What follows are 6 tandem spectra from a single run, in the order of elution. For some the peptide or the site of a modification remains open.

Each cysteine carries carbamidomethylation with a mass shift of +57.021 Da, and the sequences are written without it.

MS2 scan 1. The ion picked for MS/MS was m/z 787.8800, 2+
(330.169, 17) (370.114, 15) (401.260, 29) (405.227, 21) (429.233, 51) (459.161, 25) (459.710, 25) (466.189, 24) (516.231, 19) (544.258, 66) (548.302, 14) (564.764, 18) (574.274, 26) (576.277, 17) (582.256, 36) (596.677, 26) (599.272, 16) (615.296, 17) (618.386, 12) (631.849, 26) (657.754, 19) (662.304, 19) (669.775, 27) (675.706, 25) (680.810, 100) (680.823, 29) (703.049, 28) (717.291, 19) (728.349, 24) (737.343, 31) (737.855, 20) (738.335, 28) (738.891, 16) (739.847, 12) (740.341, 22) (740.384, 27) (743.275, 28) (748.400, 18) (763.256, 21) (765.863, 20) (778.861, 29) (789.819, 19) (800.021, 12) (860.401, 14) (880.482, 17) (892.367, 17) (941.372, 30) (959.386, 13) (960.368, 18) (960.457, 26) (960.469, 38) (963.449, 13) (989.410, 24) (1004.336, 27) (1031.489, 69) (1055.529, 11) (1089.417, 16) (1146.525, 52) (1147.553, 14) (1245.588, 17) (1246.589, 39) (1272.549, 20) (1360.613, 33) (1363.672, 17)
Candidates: {"TLDVDATY(ph)EIAKR": "99%"}
Mods: phosphorylation on Y8 | Theoretical neutral mass: 1573.7389 Da | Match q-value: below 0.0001 | Species: Homo sapiens | Measured neutral mass: 1573.745 Da | Residues whose order the peaks leave open: T7-Y8, E9-A11, K12-R13
Labelled peaks:
(330.169, 17)[b3] (370.114, 15)[unknown] (401.260, 29)[unknown] (405.227, 21)[unknown] (429.233, 51)[b4] (459.161, 25)[unknown] (459.710, 25)[unknown] (466.189, 24)[unknown] (516.231, 19)[unknown] (544.258, 66)[b5] (548.302, 14)[unknown] (564.764, 18)[y9-18^2] (574.274, 26)[unknown] (576.277, 17)[unknown] (582.256, 36)[unknown] (596.677, 26)[unknown] (599.272, 16)[unknown] (615.296, 17)[b6] (618.386, 12)[unknown] (631.849, 26)[unknown] (657.754, 19)[unknown] (662.304, 19)[unknown] (669.775, 27)[unknown] (675.706, 25)[unknown] (680.810, 100)[y11^2] (680.823, 29)[unknown] (703.049, 28)[unknown] (717.291, 19)[unknown] (728.349, 24)[y12-18^2] (737.343, 31)[y12^2] (737.855, 20)[unknown] (738.335, 28)[unknown] (738.891, 16)[parent-98^2] (739.847, 12)[unknown] (740.341, 22)[unknown] (740.384, 27)[unknown] (743.275, 28)[unknown] (748.400, 18)[unknown] (763.256, 21)[unknown] (765.863, 20)[unknown] (778.861, 29)[parent-18^2] (789.819, 19)[unknown] (800.021, 12)[unknown] (860.401, 14)[unknown] (880.482, 17)[unknown] (892.367, 17)[unknown] (941.372, 30)[b8-18] (959.386, 13)[b8] (960.368, 18)[unknown] (960.457, 26)[y7] (960.469, 38)[unknown] (963.449, 13)[unknown] (989.410, 24)[unknown] (1004.336, 27)[unknown] (1031.489, 69)[y8] (1055.529, 11)[unknown] (1089.417, 16)[unknown] (1146.525, 52)[y9] (1147.553, 14)[unknown] (1245.588, 17)[y10] (1246.589, 39)[unknown] (1272.549, 20)[b11] (1360.613, 33)[y11] (1363.672, 17)[unknown]

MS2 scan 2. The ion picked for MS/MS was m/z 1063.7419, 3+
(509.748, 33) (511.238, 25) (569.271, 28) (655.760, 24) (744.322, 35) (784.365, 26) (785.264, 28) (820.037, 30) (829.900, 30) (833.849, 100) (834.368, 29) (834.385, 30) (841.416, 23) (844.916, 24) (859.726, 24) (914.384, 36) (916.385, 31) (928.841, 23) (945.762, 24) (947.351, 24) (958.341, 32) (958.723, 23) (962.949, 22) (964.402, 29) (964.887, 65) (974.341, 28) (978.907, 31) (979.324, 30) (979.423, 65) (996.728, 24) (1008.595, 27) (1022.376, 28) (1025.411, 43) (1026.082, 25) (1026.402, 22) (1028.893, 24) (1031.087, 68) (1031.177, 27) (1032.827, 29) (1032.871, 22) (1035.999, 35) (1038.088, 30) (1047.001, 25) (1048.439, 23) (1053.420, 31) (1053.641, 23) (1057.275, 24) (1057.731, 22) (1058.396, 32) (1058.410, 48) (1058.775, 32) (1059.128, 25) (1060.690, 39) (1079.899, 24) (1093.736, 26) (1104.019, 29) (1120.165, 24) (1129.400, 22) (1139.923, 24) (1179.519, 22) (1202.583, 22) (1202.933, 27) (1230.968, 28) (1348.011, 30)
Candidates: {"S(ph)IDTESQGSSHFS(ph)PPDDIGSAESNCNYK": "15%", "SIDTES(ph)QGSSHFS(ph)PPDDIGSAESNCNYK": "10%", "S(ph)IDTES(ph)QGSSHFSPPDDIGSAESNCNYK": "5%"}
Measured neutral mass: 3188.204 Da
Labelled peaks, taking the likeliest candidate:
(509.748, 33)[unknown] (511.238, 25)[unknown] (569.271, 28)[unknown] (655.760, 24)[unknown] (744.322, 35)[unknown] (784.365, 26)[unknown] (785.264, 28)[unknown] (820.037, 30)[unknown] (829.900, 30)[unknown] (833.849, 100)[y15^2] (834.368, 29)[unknown] (834.385, 30)[unknown] (841.416, 23)[unknown] (844.916, 24)[unknown] (859.726, 24)[unknown] (914.384, 36)[y7] (916.385, 31)[unknown] (928.841, 23)[unknown] (945.762, 24)[unknown] (947.351, 24)[unknown] (958.341, 32)[unknown] (958.723, 23)[unknown] (962.949, 22)[unknown] (964.402, 29)[unknown] (964.887, 65)[unknown] (974.341, 28)[b17^2] (978.907, 31)[unknown] (979.324, 30)[unknown] (979.423, 65)[unknown] (996.728, 24)[unknown] (1008.595, 27)[unknown] (1022.376, 28)[b18-17^2] (1025.411, 43)[unknown] (1026.082, 25)[unknown] (1026.402, 22)[unknown] (1028.893, 24)[unknown] (1031.087, 68)[parent-98^3] (1031.177, 27)[unknown] (1032.827, 29)[unknown] (1032.871, 22)[unknown] (1035.999, 35)[unknown] (1038.088, 30)[unknown] (1047.001, 25)[unknown] (1048.439, 23)[unknown] (1053.420, 31)[unknown] (1053.641, 23)[unknown] (1057.275, 24)[unknown] (1057.731, 22)[parent-18^3] (1058.396, 32)[unknown] (1058.410, 48)[unknown] (1058.775, 32)[unknown] (1059.128, 25)[unknown] (1060.690, 39)[unknown] (1079.899, 24)[unknown] (1093.736, 26)[unknown] (1104.019, 29)[unknown] (1120.165, 24)[unknown] (1129.400, 22)[b21-18^2] (1139.923, 24)[unknown] (1179.519, 22)[unknown] (1202.583, 22)[unknown] (1202.933, 27)[b22^2] (1230.968, 28)[unknown] (1348.011, 30)[unknown]

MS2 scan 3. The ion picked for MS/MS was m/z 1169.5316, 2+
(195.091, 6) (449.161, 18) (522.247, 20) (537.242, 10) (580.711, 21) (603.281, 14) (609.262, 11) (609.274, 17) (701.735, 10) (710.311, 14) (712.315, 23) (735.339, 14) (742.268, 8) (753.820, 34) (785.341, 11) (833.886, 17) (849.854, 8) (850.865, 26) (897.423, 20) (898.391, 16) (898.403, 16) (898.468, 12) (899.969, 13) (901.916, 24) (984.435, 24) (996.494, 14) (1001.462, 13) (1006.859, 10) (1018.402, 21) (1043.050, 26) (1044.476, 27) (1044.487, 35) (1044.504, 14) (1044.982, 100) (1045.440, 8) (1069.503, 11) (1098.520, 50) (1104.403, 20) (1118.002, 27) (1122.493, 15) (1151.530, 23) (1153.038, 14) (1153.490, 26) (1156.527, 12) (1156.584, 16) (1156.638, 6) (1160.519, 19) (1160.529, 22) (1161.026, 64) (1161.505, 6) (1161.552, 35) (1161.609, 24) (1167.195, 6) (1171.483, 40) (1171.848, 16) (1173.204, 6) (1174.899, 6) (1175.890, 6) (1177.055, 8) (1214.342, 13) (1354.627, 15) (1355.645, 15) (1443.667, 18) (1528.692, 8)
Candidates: {"YSPTSPTYSPTSPVYTPTS(ph)PK": "75%", "YSPTSPTYSPTSPVYTPT(ph)SPK": "10%"}
Species: Homo sapiens | Measured neutral mass: 2337.049 Da
Labelled peaks, taking the likeliest candidate:
(195.091, 6)[unknown] (449.161, 18)[unknown] (522.247, 20)[unknown] (537.242, 10)[unknown] (580.711, 21)[unknown] (603.281, 14)[unknown] (609.262, 11)[y5] (609.274, 17)[unknown] (701.735, 10)[unknown] (710.311, 14)[y6] (712.315, 23)[unknown] (735.339, 14)[unknown] (742.268, 8)[unknown] (753.820, 34)[unknown] (785.341, 11)[unknown] (833.886, 17)[unknown] (849.854, 8)[unknown] (850.865, 26)[unknown] (897.423, 20)[unknown] (898.391, 16)[unknown] (898.403, 16)[unknown] (898.468, 12)[unknown] (899.969, 13)[unknown] (901.916, 24)[y16^2] (984.435, 24)[b9] (996.494, 14)[unknown] (1001.462, 13)[unknown] (1006.859, 10)[unknown] (1018.402, 21)[unknown] (1043.050, 26)[unknown] (1044.476, 27)[unknown] (1044.487, 35)[y19^2] (1044.504, 14)[unknown] (1044.982, 100)[unknown] (1045.440, 8)[unknown] (1069.503, 11)[y9] (1098.520, 50)[unknown] (1104.403, 20)[unknown] (1118.002, 27)[unknown] (1122.493, 15)[unknown] (1151.530, 23)[unknown] (1153.038, 14)[unknown] (1153.490, 26)[unknown] (1156.527, 12)[y10] (1156.584, 16)[unknown] (1156.638, 6)[unknown] (1160.519, 19)[unknown] (1160.529, 22)[parent-18^2] (1161.026, 64)[parent-17^2] (1161.505, 6)[unknown] (1161.552, 35)[unknown] (1161.609, 24)[unknown] (1167.195, 6)[unknown] (1171.483, 40)[unknown] (1171.848, 16)[unknown] (1173.204, 6)[unknown] (1174.899, 6)[unknown] (1175.890, 6)[unknown] (1177.055, 8)[unknown] (1214.342, 13)[unknown] (1354.627, 15)[y12] (1355.645, 15)[unknown] (1443.667, 18)[unknown] (1528.692, 8)[unknown]

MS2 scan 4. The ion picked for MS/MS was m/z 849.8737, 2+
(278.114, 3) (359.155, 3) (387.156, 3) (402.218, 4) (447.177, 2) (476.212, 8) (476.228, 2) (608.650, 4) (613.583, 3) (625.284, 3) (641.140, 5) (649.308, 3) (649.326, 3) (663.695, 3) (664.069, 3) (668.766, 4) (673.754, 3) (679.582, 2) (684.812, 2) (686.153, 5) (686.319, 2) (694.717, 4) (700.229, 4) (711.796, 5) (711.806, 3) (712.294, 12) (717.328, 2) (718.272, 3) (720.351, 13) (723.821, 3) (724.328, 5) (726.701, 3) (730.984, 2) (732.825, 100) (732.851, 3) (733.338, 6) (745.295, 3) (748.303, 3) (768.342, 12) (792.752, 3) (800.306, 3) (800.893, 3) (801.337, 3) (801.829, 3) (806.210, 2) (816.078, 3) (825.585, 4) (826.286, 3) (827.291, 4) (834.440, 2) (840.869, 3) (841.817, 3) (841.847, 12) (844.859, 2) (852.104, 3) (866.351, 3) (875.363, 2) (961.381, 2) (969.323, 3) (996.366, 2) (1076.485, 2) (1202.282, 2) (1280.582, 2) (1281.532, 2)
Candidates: {"YAPSGFY(ph)IASGDVSGK": "90%"}
Mods: phosphorylation on Y7 | Theoretical neutral mass: 1697.7338 Da | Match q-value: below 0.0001 | Species: Homo sapiens | Measured neutral mass: 1697.733 Da | Residues whose order the peaks leave open: P3-G5, F6-I8, S10-K16
Labelled peaks:
(278.114, 3)[unknown] (359.155, 3)[internal SGDV] (387.156, 3)[unknown] (402.218, 4)[unknown] (447.177, 2)[unknown] (476.212, 8)[b5] (476.228, 2)[unknown] (608.650, 4)[unknown] (613.583, 3)[unknown] (625.284, 3)[unknown] (641.140, 5)[unknown] (649.308, 3)[y7] (649.326, 3)[unknown] (663.695, 3)[unknown] (664.069, 3)[unknown] (668.766, 4)[unknown] (673.754, 3)[unknown] (679.582, 2)[unknown] (684.812, 2)[unknown] (686.153, 5)[unknown] (686.319, 2)[unknown] (694.717, 4)[unknown] (700.229, 4)[unknown] (711.796, 5)[unknown] (711.806, 3)[unknown] (712.294, 12)[unknown] (717.328, 2)[unknown] (718.272, 3)[unknown] (720.351, 13)[y8] (723.821, 3)[y14-18^2] (724.328, 5)[y14-18^2 13C] (726.701, 3)[unknown] (730.984, 2)[unknown] (732.825, 100)[y14^2] (732.851, 3)[unknown] (733.338, 6)[unknown] (745.295, 3)[internal PSGFY(ph)I] (748.303, 3)[unknown] (768.342, 12)[y15^2] (792.752, 3)[unknown] (800.306, 3)[unknown] (800.893, 3)[parent-98^2] (801.337, 3)[unknown] (801.829, 3)[unknown] (806.210, 2)[unknown] (816.078, 3)[unknown] (825.585, 4)[unknown] (826.286, 3)[unknown] (827.291, 4)[unknown] (834.440, 2)[unknown] (840.869, 3)[parent-18^2] (841.817, 3)[unknown] (841.847, 12)[unknown] (844.859, 2)[unknown] (852.104, 3)[unknown] (866.351, 3)[unknown] (875.363, 2)[unknown] (961.381, 2)[b8-18] (969.323, 3)[unknown] (996.366, 2)[unknown] (1076.485, 2)[unknown] (1202.282, 2)[unknown] (1280.582, 2)[unknown] (1281.532, 2)[unknown]

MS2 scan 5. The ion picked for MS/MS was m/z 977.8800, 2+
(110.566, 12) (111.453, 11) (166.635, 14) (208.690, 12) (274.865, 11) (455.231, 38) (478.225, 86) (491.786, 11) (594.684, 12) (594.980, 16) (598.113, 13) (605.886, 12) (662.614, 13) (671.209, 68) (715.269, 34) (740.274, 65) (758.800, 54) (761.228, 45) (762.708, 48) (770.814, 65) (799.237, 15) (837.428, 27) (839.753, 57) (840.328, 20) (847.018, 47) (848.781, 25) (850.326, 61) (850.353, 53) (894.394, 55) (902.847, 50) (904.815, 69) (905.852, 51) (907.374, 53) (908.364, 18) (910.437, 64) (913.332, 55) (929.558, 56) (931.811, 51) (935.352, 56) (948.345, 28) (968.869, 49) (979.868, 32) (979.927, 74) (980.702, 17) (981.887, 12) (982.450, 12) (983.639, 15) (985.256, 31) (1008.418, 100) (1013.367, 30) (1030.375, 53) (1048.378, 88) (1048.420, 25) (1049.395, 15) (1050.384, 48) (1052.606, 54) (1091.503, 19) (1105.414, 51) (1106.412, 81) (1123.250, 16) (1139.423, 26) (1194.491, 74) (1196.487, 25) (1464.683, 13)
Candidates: {"SGMIEY(ph)WTGPPHEY(ph)K": "95%"}
Mods: phosphorylation on Y6 and phosphorylation on Y14 | Theoretical neutral mass: 1953.7410 Da | Species: Homo sapiens | Measured neutral mass: 1953.745 Da | Residues whose order the peaks leave open: S1-G2, I4-Y6, P10-Y14
Labelled peaks:
(110.566, 12)[unknown] (111.453, 11)[unknown] (166.635, 14)[unknown] (208.690, 12)[unknown] (274.865, 11)[unknown] (455.231, 38)[unknown] (478.225, 86)[unknown] (491.786, 11)[unknown] (594.684, 12)[unknown] (594.980, 16)[unknown] (598.113, 13)[unknown] (605.886, 12)[unknown] (662.614, 13)[unknown] (671.209, 68)[unknown] (715.269, 34)[unknown] (740.274, 65)[unknown] (758.800, 54)[unknown] (761.228, 45)[unknown] (762.708, 48)[unknown] (770.814, 65)[unknown] (799.237, 15)[unknown] (837.428, 27)[unknown] (839.753, 57)[unknown] (840.328, 20)[y12^2] (847.018, 47)[unknown] (848.781, 25)[unknown] (850.326, 61)[unknown] (850.353, 53)[y6] (894.394, 55)[unknown] (902.847, 50)[unknown] (904.815, 69)[b14^2] (905.852, 51)[y13^2] (907.374, 53)[y7] (908.364, 18)[unknown] (910.437, 64)[unknown] (913.332, 55)[unknown] (929.558, 56)[unknown] (931.811, 51)[unknown] (935.352, 56)[unknown] (948.345, 28)[unknown] (968.869, 49)[parent-18^2] (979.868, 32)[unknown] (979.927, 74)[unknown] (980.702, 17)[unknown] (981.887, 12)[unknown] (982.450, 12)[unknown] (983.639, 15)[unknown] (985.256, 31)[unknown] (1008.418, 100)[y8] (1013.367, 30)[unknown] (1030.375, 53)[b8-18] (1048.378, 88)[b8] (1048.420, 25)[unknown] (1049.395, 15)[unknown] (1050.384, 48)[unknown] (1052.606, 54)[unknown] (1091.503, 19)[unknown] (1105.414, 51)[b9] (1106.412, 81)[unknown] (1123.250, 16)[unknown] (1139.423, 26)[unknown] (1194.491, 74)[y9] (1196.487, 25)[unknown] (1464.683, 13)[unknown]

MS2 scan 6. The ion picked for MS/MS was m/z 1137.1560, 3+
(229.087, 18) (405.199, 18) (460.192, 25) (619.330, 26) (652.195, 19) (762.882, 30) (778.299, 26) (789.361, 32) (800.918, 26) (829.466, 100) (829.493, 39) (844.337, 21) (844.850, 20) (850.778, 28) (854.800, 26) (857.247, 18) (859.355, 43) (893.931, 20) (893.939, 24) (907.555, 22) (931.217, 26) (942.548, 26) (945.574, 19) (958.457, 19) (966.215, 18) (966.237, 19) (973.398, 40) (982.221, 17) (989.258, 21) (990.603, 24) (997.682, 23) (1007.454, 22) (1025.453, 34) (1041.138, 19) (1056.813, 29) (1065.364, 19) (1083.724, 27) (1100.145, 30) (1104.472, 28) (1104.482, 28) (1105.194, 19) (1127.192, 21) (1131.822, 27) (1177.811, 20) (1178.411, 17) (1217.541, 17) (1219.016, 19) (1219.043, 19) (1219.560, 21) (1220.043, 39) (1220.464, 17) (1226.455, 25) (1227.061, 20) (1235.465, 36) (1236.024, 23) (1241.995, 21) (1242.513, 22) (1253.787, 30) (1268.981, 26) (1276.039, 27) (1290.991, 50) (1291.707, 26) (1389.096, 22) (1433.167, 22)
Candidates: {"ETNNSNAQNPS(ph)EEEGEGQDEDILPLTLEEK": "60%"}
Measured neutral mass: 3408.446 Da
Labelled peaks:
(229.087, 18)[unknown] (405.199, 18)[y3] (460.192, 25)[unknown] (619.330, 26)[y5] (652.195, 19)[unknown] (762.882, 30)[unknown] (778.299, 26)[unknown] (789.361, 32)[unknown] (800.918, 26)[unknown] (829.466, 100)[y7] (829.493, 39)[unknown] (844.337, 21)[unknown] (844.850, 20)[unknown] (850.778, 28)[unknown] (854.800, 26)[unknown] (857.247, 18)[unknown] (859.355, 43)[b8] (893.931, 20)[unknown] (893.939, 24)[unknown] (907.555, 22)[unknown] (931.217, 26)[unknown] (942.548, 26)[y8] (945.574, 19)[unknown] (958.457, 19)[unknown] (966.215, 18)[unknown] (966.237, 19)[unknown] (973.398, 40)[b9] (982.221, 17)[unknown] (989.258, 21)[unknown] (990.603, 24)[unknown] (997.682, 23)[unknown] (1007.454, 22)[unknown] (1025.453, 34)[unknown] (1041.138, 19)[unknown] (1056.813, 29)[unknown] (1065.364, 19)[unknown] (1083.724, 27)[unknown] (1100.145, 30)[unknown] (1104.472, 28)[unknown] (1104.482, 28)[parent-98^3] (1105.194, 19)[unknown] (1127.192, 21)[unknown] (1131.822, 27)[unknown] (1177.811, 20)[unknown] (1178.411, 17)[unknown] (1217.541, 17)[unknown] (1219.016, 19)[unknown] (1219.043, 19)[y21^2] (1219.560, 21)[unknown] (1220.043, 39)[unknown] (1220.464, 17)[unknown] (1226.455, 25)[unknown] (1227.061, 20)[y22-98^2] (1235.465, 36)[unknown] (1236.024, 23)[unknown] (1241.995, 21)[unknown] (1242.513, 22)[unknown] (1253.787, 30)[unknown] (1268.981, 26)[unknown] (1276.039, 27)[y22^2] (1290.991, 50)[unknown] (1291.707, 26)[unknown] (1389.096, 22)[unknown] (1433.167, 22)[unknown]

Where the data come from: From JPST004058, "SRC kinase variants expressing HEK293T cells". Sample from Homo sapiens. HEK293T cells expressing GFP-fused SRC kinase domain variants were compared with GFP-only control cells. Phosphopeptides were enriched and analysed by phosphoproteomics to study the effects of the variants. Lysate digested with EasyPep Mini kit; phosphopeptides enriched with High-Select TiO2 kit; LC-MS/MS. Recorded for this sample: strain: HEK293T; material: cell lysate; extract: TiO2 phosphopeptide enrichment. For digestion, trypsin was used.